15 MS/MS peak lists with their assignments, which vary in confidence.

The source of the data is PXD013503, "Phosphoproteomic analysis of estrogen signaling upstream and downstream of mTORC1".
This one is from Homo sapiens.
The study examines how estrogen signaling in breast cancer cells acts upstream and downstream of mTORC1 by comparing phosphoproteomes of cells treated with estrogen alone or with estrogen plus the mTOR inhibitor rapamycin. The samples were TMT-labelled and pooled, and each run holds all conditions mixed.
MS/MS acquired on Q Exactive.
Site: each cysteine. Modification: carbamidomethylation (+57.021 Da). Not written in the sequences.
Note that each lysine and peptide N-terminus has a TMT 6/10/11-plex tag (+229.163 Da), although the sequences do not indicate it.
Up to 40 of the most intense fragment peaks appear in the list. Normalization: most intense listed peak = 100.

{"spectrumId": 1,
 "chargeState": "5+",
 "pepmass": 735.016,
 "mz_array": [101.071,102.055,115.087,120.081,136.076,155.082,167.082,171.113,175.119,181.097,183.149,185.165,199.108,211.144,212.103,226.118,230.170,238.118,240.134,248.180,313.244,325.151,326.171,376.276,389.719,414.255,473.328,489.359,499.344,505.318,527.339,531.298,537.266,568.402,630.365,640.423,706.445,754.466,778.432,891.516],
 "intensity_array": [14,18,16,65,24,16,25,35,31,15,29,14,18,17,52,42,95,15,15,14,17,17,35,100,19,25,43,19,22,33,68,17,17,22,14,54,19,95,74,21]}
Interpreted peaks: none made
Suggested sequence: unknown

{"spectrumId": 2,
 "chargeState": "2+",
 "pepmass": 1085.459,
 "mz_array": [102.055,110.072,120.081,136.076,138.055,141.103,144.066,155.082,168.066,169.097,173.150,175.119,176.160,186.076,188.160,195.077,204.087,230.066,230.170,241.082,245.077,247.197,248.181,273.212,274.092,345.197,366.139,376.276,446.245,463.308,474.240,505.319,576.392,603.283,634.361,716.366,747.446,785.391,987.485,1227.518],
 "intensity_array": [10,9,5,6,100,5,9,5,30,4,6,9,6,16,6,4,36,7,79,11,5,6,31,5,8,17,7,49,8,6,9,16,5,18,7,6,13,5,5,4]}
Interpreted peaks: [(376.276, "y1 +K"), (505.319, "y2 +E"), (634.361, "y3 +E"), (747.446, "y4 +I"), (345.197, "b1 +D"), (474.240, "b2 +E"), (603.283, "b3 +E"), (716.366, "b4 +I"), (785.391, "b5-H3PO4"), (446.245, "a2"), (102.055, "imm(E)"), (230.170, "whole tag")]
Suggested sequence: DEEIS[+79.9663]EES[+79.9663]DIEEK (almost certain, 99%)
Source protein: MSL complex subunit 3 (MSL3, Q8N5Y2); Taxon: Homo sapiens

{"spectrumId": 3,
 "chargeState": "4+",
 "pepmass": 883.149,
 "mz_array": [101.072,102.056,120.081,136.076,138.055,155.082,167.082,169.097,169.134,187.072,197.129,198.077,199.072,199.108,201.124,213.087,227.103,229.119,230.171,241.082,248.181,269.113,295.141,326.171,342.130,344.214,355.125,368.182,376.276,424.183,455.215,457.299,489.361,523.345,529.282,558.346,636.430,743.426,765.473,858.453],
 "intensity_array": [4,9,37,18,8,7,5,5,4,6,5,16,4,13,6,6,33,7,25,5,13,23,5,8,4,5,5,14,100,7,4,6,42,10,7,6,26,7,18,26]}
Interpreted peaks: none made
Suggested sequence: no reliable match

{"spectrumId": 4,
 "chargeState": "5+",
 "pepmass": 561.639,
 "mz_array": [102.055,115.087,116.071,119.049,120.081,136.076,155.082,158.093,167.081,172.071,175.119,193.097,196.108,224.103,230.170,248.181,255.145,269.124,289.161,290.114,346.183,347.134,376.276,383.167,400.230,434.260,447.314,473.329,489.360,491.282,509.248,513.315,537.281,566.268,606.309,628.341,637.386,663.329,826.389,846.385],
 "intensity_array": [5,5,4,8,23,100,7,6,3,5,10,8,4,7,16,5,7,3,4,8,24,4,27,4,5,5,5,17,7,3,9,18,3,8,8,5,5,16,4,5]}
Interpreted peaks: none made
Suggested sequence: none found

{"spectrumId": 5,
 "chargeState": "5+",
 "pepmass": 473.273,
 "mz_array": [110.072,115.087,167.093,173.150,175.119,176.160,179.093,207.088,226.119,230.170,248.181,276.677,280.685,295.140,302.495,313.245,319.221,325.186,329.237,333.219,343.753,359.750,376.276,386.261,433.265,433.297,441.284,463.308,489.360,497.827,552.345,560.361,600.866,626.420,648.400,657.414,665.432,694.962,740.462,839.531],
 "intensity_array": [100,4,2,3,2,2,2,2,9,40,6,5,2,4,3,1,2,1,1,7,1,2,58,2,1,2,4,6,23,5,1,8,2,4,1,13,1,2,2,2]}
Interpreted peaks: [(376.276, "y1 +K"), (489.360, "y2 +L"), (626.420, "y3 +H"), (740.462, "y4 +N"), (839.531, "y5 +V"), (329.237, "b1 +V"), (343.753, "b2^2+ +K"), (497.827, "b6^2+"), (600.866, "b8-H3PO4^2+"), (226.119, "internal PQ"), (325.186, "internal PQV"), (110.072, "imm(H)"), (230.170, "whole tag")]
Suggested sequence: VKPPGGHS[+79.9663]PQVNHLK (almost certain, 99%)
Source protein: Zinc finger protein 592 (ZNF592, Q92610); Taxon: Homo sapiens

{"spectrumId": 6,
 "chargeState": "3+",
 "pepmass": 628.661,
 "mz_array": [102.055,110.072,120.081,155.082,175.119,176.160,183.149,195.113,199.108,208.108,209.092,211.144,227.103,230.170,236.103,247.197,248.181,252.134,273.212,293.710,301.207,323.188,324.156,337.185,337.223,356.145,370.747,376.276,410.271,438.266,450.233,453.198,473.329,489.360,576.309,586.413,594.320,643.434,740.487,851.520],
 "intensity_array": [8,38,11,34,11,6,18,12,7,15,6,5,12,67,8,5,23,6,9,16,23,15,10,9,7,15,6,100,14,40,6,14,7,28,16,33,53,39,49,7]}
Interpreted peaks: [(376.276, "y1 +K"), (489.360, "y2 +L"), (586.413, "y3 +P"), (293.710, "y3^2+"), (643.434, "y4 +G"), (740.487, "y5 +P"), (370.747, "y5^2+"), (301.207, "b1 +A"), (438.266, "b2 +H"), (851.520, "y6-H2O"), (594.320, "b4-H3PO4"), (273.212, "a1"), (410.271, "a2"), (155.082, "internal PG"), (183.149, "internal PL-CO"), (195.113, "internal PP"), (199.108, "internal PE-CO"), (209.092, "internal PE-H2O"), (211.144, "internal PL"), (227.103, "internal PE"), (252.134, "internal PGP"), (324.156, "internal PPE"), (356.145, "internal PEE"), (453.198, "internal PPEE"), (102.055, "imm(E)"), (110.072, "imm(H)"), (230.170, "whole tag")]
Suggested sequence: AHSS[+79.9663]PPEEPGPLK (highly likely, 85%); else AHS[+79.9663]SPPEEPGPLK (less likely, 15%)
Same sequence; the site is what is uncertain.
Source protein: Uncharacterized protein C14orf93 (C14orf93, Q9H972); Taxon: Homo sapiens

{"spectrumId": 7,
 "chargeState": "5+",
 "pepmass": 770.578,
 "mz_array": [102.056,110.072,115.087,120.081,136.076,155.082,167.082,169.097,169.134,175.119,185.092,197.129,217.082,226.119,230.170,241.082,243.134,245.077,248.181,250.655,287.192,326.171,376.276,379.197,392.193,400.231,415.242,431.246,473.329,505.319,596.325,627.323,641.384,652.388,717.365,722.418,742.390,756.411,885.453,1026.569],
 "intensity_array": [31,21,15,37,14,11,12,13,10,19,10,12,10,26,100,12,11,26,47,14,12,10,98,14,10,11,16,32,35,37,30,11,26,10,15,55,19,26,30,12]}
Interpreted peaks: none made
Suggested sequence: none found

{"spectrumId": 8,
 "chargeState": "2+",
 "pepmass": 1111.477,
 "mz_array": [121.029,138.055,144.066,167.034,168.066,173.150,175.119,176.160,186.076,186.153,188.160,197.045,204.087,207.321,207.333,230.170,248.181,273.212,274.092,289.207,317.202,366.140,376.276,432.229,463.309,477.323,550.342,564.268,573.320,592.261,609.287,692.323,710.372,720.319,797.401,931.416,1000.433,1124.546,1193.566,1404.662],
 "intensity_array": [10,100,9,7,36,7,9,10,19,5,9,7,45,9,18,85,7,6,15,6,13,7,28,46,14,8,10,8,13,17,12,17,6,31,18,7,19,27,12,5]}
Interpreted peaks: [(376.276, "y1 +K"), (463.309, "y2 +S"), (550.342, "y3 +S"), (710.372, "y4 +C"), (797.401, "y5 +S"), (1124.546, "y8 +PTE"), (317.202, "b1 +S"), (432.229, "b2 +D"), (592.261, "b3 +C"), (720.319, "b4 +Q"), (931.416, "b6 +PN"), (1193.566, "y9-H3PO4"), (1404.662, "y11-H3PO4"), (1000.433, "b7-H3PO4"), (289.207, "a1"), (564.268, "a3"), (692.323, "a4"), (230.170, "whole tag")]
Suggested sequence: SDCQPNS[+79.9663]PTESCSSK (almost certain, 99%)
Source protein: B-cell lymphoma 6 protein (BCL6, P41182); Taxon: Homo sapiens

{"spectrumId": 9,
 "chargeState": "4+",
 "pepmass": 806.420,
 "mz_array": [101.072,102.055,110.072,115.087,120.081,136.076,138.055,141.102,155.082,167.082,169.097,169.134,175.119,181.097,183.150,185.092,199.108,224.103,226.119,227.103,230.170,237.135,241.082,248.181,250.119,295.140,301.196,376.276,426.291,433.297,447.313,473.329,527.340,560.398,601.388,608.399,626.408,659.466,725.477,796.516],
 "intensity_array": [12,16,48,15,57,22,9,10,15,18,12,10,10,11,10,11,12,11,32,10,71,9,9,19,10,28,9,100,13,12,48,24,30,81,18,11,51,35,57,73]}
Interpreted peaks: none made
Suggested sequence: no reliable match

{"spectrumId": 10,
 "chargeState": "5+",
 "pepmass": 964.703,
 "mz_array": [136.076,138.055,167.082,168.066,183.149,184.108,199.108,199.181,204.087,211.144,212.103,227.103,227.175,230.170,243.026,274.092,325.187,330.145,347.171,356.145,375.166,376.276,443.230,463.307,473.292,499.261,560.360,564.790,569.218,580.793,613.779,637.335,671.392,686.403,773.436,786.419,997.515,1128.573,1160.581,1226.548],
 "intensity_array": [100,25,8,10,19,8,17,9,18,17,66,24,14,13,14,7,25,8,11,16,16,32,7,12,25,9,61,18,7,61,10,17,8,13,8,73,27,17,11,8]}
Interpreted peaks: none made
Suggested sequence: no confident match

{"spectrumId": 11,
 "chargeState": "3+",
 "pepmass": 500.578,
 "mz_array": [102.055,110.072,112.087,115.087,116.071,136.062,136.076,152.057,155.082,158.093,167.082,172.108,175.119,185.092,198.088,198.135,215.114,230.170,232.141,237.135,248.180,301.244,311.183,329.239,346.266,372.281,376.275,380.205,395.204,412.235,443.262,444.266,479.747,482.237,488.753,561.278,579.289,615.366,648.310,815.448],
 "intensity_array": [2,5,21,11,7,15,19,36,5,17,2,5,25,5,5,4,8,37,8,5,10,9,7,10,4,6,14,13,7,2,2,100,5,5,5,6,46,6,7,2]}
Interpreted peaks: [(175.119, "y1 +R"), (232.141, "y2 +G"), (395.204, "y3 +Y"), (482.237, "y4 +S"), (579.289, "y5 +P"), (329.239, "b1 +V"), (444.266, "b2 +D"), (158.093, "y1-NH3"), (215.114, "y2-NH3"), (561.278, "y5-H2O"), (648.310, "y6-H3PO4"), (479.747, "y9-H3PO4^2+"), (412.235, "b6-H3PO4^2+"), (301.244, "a1"), (155.082, "internal GP"), (167.082, "internal PS-H2O"), (185.092, "internal PS"), (311.183, "internal GPR"), (112.087, "imm(R-NH3)"), (136.076, "imm(Y)"), (230.170, "whole tag")]
Suggested sequence: VDGPRS[+79.9663]PSYGR (almost certain, 99%)
Source protein: Serine/arginine-rich splicing factor 1 (SRSF1, Q07955); Taxon: Homo sapiens

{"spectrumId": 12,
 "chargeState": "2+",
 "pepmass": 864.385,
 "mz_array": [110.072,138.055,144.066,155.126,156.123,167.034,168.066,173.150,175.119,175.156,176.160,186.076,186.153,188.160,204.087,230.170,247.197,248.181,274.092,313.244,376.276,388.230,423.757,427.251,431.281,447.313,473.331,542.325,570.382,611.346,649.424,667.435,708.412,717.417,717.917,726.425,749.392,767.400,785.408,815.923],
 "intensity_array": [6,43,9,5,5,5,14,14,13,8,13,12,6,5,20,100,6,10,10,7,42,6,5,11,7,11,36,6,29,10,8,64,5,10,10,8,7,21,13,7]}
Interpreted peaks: [(376.276, "y1 +K"), (473.331, "y2 +P"), (570.382, "y3 +P"), (667.435, "y4 +P"), (649.424, "y4-H2O"), (542.325, "b3-H3PO4"), (230.170, "whole tag")]
Suggested sequence: S[+79.9663]RSSS[+79.9663]S[+79.9663]PPPK (less likely, 25%); else SRS[+79.9663]SS[+79.9663]S[+79.9663]PPPK (less likely, 20%); else S[+79.9663]RSS[+79.9663]SS[+79.9663]PPPK (less likely, 15%); else SRS[+79.9663]S[+79.9663]SS[+79.9663]PPPK (less likely, 15%)
Same sequence; the site is what is uncertain.

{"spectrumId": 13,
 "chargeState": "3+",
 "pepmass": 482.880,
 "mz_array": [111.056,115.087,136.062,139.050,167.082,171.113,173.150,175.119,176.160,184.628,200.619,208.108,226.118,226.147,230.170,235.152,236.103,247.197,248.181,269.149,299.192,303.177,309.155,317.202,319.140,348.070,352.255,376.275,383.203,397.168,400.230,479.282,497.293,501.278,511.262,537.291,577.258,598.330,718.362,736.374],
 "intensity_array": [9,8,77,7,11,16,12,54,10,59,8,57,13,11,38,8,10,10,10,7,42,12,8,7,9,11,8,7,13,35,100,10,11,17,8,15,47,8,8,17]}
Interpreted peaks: [(175.119, "y1 +R"), (303.177, "y2 +Q"), (400.230, "y3 +P"), (200.619, "y3^2+"), (501.278, "y4 +T"), (598.330, "y5 +P"), (397.168, "b1 +S[+79.9663]"), (383.203, "y3-NH3"), (497.293, "b3-H3PO4"), (577.258, "b3-H2O"), (230.170, "whole tag")]
Suggested sequence: S[+79.9663]PTSS[+79.9663]PTPQR (more likely than not, 80%); else S[+79.9663]PTS[+79.9663]SPTPQR (less likely, 10%); else S[+79.9663]PT[+79.9663]SSPTPQR (less likely, 5%)
Same sequence; the site is what is uncertain.
Source protein: Dynamin-1 (DNM1, Q05193); Taxon: Homo sapiens

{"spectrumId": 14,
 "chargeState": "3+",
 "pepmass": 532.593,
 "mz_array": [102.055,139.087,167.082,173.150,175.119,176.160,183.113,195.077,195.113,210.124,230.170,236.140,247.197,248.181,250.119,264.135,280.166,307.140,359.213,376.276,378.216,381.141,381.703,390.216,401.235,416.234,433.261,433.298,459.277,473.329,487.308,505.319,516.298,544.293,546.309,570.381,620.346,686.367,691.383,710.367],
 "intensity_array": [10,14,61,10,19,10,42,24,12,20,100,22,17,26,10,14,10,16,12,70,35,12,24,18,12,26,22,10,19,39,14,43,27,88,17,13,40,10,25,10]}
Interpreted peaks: [(376.276, "y1 +K"), (505.319, "y2 +E"), (620.346, "y3 +D"), (691.383, "y4 +A"), (359.213, "b1 +E"), (416.234, "b2 +G"), (544.293, "b3 +Q"), (487.308, "y2-H2O"), (710.367, "b5-H3PO4"), (516.298, "a3"), (102.055, "imm(E)"), (230.170, "whole tag")]
Suggested sequence: EGQPS[+79.9663]PADEK (almost certain, 99%)
Source protein: Vacuolar protein sorting-associated protein 4B (VPS4B, O75351); Taxon: Homo sapiens

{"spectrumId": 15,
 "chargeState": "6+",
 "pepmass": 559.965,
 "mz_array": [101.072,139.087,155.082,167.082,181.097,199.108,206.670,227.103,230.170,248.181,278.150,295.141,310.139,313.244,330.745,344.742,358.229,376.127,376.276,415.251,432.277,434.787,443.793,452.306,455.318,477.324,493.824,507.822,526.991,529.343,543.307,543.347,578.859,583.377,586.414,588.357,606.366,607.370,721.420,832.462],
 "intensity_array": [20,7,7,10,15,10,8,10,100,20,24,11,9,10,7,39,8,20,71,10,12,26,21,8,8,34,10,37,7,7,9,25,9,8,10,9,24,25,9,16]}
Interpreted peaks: none made
Suggested sequence: unassigned